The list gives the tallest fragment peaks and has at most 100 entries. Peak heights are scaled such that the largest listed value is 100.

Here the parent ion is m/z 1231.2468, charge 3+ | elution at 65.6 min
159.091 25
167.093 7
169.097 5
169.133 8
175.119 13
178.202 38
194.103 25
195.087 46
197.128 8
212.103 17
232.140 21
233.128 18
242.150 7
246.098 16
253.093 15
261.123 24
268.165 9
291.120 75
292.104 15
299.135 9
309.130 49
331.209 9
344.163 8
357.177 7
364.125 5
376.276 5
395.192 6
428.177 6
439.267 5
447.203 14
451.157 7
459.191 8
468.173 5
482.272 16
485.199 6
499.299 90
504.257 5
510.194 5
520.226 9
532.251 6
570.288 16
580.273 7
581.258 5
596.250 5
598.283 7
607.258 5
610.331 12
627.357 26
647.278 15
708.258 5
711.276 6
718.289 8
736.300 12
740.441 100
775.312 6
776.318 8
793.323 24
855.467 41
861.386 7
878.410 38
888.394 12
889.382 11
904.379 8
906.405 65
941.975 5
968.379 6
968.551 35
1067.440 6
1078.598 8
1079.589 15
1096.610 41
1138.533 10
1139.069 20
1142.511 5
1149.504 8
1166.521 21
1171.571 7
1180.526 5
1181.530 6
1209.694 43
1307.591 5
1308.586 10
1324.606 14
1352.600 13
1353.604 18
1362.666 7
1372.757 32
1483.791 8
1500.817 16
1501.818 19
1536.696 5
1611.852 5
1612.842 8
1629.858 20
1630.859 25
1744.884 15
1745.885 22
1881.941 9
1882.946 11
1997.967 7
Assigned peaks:
y1 175.119
y2 232.140
y3 331.209
y5 499.299
y6 627.357
y7 740.441
y8 855.467
y9 968.551
y10 1096.610
y11 1209.694
y12 1372.757
y13 1500.817
y14 1629.858
y15 1744.884
y16 1881.941
b2 195.087
b3 309.130
b5 520.226
b6 607.258
b7 736.300
b8 793.323
b9 906.405
b11 1166.521
b12 1352.600
y5-NH3 482.272
y6-NH3 610.331
y10-H2O 1078.598
y10-NH3 1079.589
y13-NH3 1483.791
y14-H2O 1611.852
y14-NH3 1612.842
b3-H2O 291.120
b3-NH3 292.104
b7-H2O 718.289
b8-H2O 775.312
b9-H2O 888.394
b9-NH3 889.382
b11-NH3 1149.504
a2 167.093
a9 878.410
a11 1138.533
a12 1324.606
int PA 169.097
int PV-CO 169.133
int PV 197.128
int NP 212.103
int PY-CO 233.128
int LQ 242.150
int DH 253.093
int PY 261.123
int GLP 268.165
int PNS 299.135
int PVM[Oxidation] 344.163
int QLD 357.177
int PNSE 428.177
int PYW 447.203
int PVM[Oxidation]D 459.191
int PNSEG 485.199
int HDEQ 510.194
int PVM[Oxidation]DH 596.250
int PNSEGL 598.283
int PVM[Oxidation]DHD 711.276
imm(W) 159.091
b12 iso1 1353.604
y13 iso1 1501.818
y14 iso1 1630.859
y15 iso1 1745.885
y16 iso1 1882.946
Hits:
  HGNPNSEGLPYWPVM[Oxidation]DHDEQYLQLDIQPAVGR [probable]
Elemental formula: C163H239N45O52S
Monoisotopic mass: 3690.7161 Da
Mass error: +0.7 ppm
Matched intensity: 82%
Cleavages seen: 24 of 31
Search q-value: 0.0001
Source protein: Acylcarnitine hydrolase (Ces2c, Q91WG0)
Measured neutral mass: 3690.719 Da

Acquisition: In terms of species, the sample is from Mus musculus. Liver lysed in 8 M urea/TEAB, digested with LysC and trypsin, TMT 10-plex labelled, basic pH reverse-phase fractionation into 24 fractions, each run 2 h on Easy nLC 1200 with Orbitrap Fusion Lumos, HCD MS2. Conditions of this sample: run type: fraction series; material: liver; genotype: Hlcs floxed; time: 24 h fasted; tmt mix: eGFP-injected control and iCre-injected Hlcs liver knockout; fraction: 19. Digestion was done with trypsin. Instrument: Orbitrap Fusion Lumos, HCD.